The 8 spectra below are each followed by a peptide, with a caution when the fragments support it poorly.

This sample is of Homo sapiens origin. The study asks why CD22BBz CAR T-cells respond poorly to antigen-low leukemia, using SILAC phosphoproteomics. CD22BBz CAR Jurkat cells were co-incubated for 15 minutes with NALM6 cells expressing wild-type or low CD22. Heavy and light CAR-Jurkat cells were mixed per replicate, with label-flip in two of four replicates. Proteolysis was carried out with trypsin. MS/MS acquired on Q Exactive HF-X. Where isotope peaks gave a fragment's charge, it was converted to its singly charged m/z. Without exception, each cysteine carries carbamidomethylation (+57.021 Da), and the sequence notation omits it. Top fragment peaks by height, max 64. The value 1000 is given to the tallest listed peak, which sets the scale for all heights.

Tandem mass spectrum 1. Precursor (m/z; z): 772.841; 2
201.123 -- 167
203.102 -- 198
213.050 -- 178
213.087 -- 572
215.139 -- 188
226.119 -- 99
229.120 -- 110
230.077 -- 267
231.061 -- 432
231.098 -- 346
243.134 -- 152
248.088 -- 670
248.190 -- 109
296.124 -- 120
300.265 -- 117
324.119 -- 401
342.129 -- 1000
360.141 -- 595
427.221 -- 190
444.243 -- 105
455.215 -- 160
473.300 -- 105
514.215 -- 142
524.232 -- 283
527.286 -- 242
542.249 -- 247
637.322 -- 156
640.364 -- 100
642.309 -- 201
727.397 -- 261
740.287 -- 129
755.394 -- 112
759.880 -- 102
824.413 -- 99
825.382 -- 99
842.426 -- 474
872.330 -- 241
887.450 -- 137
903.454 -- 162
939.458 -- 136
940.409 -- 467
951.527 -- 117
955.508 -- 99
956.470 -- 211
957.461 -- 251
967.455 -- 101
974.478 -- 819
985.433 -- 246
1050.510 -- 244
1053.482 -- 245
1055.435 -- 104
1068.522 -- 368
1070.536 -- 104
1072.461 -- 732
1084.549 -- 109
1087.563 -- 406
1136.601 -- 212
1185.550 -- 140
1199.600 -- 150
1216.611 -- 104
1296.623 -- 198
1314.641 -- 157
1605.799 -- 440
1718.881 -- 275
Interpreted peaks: {"int(IS)": 201.12, "a2": 203.10, "b2-H2O": 213.09, "int(TL)": 215.14, "int(LD)": 229.12, "y2-H2O": 230.08, "y2-NH3": 231.06, "b2": 231.10, "int(EI)": 243.13, "y2": 248.09, "b3-H2O": 342.13, "b3": 360.14, "int(SLKD)": 444.24, "b4-H2O": 455.22, "b5-H2O": 542.25, "y8-H3PO4": 887.45, "y9-H3PO4": 974.48, "y8": 985.43, "y9-NH3": 1055.44, "y9": 1072.46, "y10-H3PO4": 1087.56, "y10": 1185.55, "y11-H3PO4": 1216.61, "b12-H3PO4": 1314.64}
Ranking: {"ETEISLKDS(ph)TLDN": 0.80, "ETEISLKDST(ph)LDN": 0.15}
The peaks do not settle the modification site.

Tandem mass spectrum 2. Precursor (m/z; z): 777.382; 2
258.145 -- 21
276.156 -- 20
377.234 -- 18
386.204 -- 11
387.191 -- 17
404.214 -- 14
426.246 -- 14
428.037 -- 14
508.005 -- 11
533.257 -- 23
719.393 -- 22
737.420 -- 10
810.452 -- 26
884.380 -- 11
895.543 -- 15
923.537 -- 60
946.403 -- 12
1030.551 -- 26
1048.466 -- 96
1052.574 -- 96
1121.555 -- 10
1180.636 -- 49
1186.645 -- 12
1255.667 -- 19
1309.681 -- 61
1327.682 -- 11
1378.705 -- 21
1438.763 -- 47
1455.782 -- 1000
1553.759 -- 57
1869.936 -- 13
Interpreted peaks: {"y2-H2O": 258.15, "y2": 276.16, "y3-H2O": 386.20, "y3-NH3": 387.19, "y3": 404.21, "b4-H3PO4": 426.25, "y4": 533.26, "b8-H3PO4": 810.45, "b9-H3PO4": 923.54, "y9": 1030.55, "b10-H3PO4": 1052.57, "b11-H3PO4": 1180.64, "y10": 1186.65, "y11-H3PO4": 1255.67, "b12-H3PO4": 1309.68, "parent": 1553.76}
Ranking: {"SLS(ph)RPSSLIEQEK": 0.65, "S(ph)LSRPSSLIEQEK": 0.30}
The peaks do not settle the modification site.

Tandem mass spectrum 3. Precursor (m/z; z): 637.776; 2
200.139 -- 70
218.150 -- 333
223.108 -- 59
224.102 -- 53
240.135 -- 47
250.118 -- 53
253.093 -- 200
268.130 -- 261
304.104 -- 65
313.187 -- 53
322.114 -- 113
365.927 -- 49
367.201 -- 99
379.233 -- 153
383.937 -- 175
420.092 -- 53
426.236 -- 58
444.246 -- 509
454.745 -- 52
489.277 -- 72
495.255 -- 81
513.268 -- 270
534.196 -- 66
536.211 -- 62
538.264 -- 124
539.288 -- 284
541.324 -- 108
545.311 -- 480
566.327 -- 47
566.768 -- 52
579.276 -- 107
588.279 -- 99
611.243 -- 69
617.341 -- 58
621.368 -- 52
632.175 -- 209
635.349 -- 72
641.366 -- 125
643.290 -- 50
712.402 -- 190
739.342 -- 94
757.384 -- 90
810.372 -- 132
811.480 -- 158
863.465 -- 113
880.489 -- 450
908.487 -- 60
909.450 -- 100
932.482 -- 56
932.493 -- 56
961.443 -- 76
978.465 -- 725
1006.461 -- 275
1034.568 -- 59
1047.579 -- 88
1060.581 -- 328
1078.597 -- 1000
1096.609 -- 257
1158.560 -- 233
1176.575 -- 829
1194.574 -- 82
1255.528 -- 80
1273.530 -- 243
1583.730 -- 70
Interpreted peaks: {"y2-H2O": 200.14, "y2": 218.15, "b3-H3PO4": 268.13, "b4-H3PO4": 367.20, "y4-H2O": 426.24, "y4": 444.25, "y5-H3PO4": 513.27, "b5": 536.21, "y10-H3PO4++": 538.26, "b6-H3PO4": 566.33, "y5": 611.24, "y6-H3PO4": 641.37, "y7-H3PO4": 712.40, "y6": 739.34, "y7": 810.37, "y8-H3PO4": 811.48, "y8": 909.45, "y9-H3PO4": 978.47}
Ranking: {"TPS(ph)VAKS(ph)PEAK": 0.98}
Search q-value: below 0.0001
Residues whose order the peaks leave open: T1-S3, P8-E9, A10-K11

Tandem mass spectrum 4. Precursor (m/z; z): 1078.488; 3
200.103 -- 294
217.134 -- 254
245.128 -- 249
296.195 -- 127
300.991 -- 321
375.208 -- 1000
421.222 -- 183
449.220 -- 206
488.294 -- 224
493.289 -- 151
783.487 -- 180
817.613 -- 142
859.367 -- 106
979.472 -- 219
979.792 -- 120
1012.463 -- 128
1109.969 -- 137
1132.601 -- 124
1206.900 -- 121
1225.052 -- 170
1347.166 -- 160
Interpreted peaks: {"b2": 200.10, "int(PF-CO)": 217.13, "int(PF)": 245.13, "y3": 375.21, "int(PFGF)": 449.22, "y4": 488.29, "y7": 783.49, "y17-NH3++": 979.47, "y10": 1132.60}
Ranking: {"AQPFGFIDS(ph)DTDAEEERIPAT(ph)PVVIPMK": 0.35, "AQPFGFIDSDT(ph)DAEEERIPAT(ph)PVVIPMK": 0.20, "anything else": 0.45}
The peaks do not settle the modification site.

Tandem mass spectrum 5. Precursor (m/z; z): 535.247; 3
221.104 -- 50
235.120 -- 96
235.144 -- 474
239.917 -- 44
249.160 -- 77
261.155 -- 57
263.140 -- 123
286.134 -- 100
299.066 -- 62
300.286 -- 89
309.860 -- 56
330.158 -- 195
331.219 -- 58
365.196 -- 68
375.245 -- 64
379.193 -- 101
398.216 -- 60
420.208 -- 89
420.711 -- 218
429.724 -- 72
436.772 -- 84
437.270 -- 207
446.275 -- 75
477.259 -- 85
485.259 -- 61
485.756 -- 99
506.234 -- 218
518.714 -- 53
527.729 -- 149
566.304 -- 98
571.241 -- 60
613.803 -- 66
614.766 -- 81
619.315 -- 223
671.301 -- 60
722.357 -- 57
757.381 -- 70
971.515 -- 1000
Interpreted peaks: {"a2": 235.14, "y2": 261.16, "b2": 263.14, "y3": 398.22, "y9-H2O++": 518.71, "y9++": 527.73, "y5": 566.30, "y10++": 571.24, "y11++": 614.77, "y12++": 671.30, "y7-H3PO4": 722.36}
Ranking: {"VYISSPHSS(ph)PAHNK": 0.75, "VYISSPHS(ph)SPAHNK": 0.20}
The peaks do not settle the modification site.

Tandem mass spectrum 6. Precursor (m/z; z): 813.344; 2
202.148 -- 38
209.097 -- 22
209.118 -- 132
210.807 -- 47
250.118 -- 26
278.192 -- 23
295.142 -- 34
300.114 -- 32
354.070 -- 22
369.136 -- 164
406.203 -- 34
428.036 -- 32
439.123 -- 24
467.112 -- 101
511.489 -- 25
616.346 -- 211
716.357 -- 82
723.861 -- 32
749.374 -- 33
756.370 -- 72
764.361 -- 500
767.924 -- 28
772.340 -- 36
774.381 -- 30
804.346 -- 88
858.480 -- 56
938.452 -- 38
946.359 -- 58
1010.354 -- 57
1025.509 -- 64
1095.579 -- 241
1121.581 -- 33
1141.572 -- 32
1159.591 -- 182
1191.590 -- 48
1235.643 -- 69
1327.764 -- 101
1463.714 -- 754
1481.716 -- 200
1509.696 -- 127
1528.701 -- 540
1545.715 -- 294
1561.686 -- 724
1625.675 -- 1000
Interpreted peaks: {"b3": 300.11, "y5": 616.35, "parent-H3PO4++": 764.36, "parent-H2O++": 804.35, "b9": 1010.35, "parent": 1625.68}
Ranking: {"DSPQGQT(ph)TDPSERK": 0.30, "DSPQGQTT(ph)DPSERK": 0.25, "anything else": 0.45}
The peaks do not settle the modification site.

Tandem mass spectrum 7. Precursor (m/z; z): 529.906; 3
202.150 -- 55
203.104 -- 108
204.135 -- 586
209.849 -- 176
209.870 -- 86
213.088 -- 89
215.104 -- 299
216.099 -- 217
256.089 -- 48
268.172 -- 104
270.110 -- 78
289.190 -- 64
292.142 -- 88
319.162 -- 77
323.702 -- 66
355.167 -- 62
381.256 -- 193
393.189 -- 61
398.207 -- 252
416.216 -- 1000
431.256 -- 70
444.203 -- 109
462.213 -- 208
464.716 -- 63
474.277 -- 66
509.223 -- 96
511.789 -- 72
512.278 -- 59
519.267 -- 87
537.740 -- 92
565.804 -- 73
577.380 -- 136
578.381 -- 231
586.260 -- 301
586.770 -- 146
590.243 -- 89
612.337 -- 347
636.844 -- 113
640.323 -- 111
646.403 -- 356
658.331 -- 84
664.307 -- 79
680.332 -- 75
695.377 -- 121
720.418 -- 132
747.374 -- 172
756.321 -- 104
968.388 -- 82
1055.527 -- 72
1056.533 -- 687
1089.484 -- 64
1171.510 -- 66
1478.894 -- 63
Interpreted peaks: {"y2": 204.14, "b2": 215.10, "int(PDG)": 270.11, "int(PGH)": 292.14, "y3": 319.16, "int(TPGH)": 393.19, "y4-H2O": 398.21, "y4": 416.22, "y9++": 509.22, "y10++": 537.74, "y11++": 586.26, "y6": 612.34, "y7-H3PO4": 695.38, "y11": 1171.51}
Ranking: {"DVTTPGHST(ph)PVPDGK": 0.90, "DVTTPGHS(ph)TPVPDGK": 0.10}
The peaks do not settle the modification site.
Residues whose order the peaks leave open: D1-V2, H7-T9, P10-V11, G14-K15

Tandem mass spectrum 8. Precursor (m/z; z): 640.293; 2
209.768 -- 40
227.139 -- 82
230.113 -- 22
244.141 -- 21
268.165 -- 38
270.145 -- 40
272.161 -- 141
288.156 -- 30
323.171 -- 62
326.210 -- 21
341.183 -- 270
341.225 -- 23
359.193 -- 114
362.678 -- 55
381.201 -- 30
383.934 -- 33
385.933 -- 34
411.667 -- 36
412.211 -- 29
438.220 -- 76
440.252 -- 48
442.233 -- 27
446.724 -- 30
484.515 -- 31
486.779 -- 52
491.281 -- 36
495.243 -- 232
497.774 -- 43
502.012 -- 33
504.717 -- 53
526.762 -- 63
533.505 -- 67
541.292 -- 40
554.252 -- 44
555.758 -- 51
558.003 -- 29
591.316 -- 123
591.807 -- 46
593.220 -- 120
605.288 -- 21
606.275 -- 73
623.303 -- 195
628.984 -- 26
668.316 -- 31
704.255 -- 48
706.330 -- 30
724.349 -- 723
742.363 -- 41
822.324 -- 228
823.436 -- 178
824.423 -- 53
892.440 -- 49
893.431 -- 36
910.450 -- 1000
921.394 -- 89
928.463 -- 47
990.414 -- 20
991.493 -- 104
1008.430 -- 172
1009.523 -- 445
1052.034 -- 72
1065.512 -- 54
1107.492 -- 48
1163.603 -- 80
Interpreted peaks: {"int(TQ)": 230.11, "y2-H3PO4": 244.14, "int(SVT-H2O)": 270.15, "b3": 272.16, "int(SVT)": 288.16, "b4-H2O": 341.18, "b4": 359.19, "y7-H3PO4++": 362.68, "y3-H3PO4": 381.20, "y7++": 411.67, "y8-H3PO4++": 412.21, "y4-H3PO4": 438.22, "b5-H2O": 440.25, "y5-H3PO4": 495.24, "y9++": 504.72, "y10++": 554.25, "y5": 593.22, "y6-H3PO4": 623.30, "y6-NH3": 704.26, "y7-H3PO4": 724.35, "y7": 822.32, "y9-H3PO4": 910.45, "y8": 921.39, "y9-H2O": 990.41, "y9": 1008.43, "y10-H3PO4": 1009.52, "y10": 1107.49}
Ranking: {"TAVSVTQGGHS(ph)R": 0.99}
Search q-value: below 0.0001
Residues whose order the peaks leave open: T1-A2, T6-Q7, G8-R12